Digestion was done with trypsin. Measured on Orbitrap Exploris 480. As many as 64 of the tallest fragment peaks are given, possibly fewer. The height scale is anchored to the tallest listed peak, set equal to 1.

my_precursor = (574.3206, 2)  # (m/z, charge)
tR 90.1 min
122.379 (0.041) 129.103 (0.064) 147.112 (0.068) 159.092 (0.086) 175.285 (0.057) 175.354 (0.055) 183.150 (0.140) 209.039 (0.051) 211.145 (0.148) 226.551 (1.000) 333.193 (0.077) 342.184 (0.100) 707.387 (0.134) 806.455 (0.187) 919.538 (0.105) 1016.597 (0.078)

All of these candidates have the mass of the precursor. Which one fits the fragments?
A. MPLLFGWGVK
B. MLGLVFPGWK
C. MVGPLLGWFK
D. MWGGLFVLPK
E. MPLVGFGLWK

(E)

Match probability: 99%
Interpreted peaks: {"129.103": "y1-H2O", "147.112": "y1", "159.092": "W immonium", "333.193": "y2", "342.184": "b3", "707.387": "y6", "806.455": "y7", "919.538": "y8", "1016.597": "y9"}